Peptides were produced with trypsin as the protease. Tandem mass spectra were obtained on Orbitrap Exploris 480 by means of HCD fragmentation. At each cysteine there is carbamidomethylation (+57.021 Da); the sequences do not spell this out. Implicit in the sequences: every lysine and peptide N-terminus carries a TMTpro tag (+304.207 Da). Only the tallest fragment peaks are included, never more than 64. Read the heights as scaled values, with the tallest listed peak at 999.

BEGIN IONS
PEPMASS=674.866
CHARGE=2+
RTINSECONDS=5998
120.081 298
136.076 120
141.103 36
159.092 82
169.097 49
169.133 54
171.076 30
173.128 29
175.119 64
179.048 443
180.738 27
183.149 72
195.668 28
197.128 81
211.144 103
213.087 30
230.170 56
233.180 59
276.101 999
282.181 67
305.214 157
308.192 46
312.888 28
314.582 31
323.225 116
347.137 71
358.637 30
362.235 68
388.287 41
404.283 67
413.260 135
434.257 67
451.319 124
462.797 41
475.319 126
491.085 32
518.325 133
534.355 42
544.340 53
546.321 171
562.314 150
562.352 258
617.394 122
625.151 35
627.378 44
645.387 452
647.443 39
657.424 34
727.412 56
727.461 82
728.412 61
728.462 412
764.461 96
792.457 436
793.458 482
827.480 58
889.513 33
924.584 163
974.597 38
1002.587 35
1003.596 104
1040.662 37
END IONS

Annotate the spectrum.
y1: 179.048
y2: 276.101
y3: 347.137
b1: 362.235
b3: 546.321
b4: 645.387
b5: 792.457
b6: 889.513
b7: 1002.587
b4-H2O: 627.378
a3: 518.325
a4: 617.394
a5: 764.461
a7: 974.597
internal AP-CO: 141.103
internal AP: 169.097
internal PL-CO: 183.149
internal PL: 211.144
internal PLA: 282.181
immonium F: 120.081
tag ion: 305.214

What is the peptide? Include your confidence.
{"GPSVFPLAPC": "99%"}

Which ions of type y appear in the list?
y1, y2 and y3.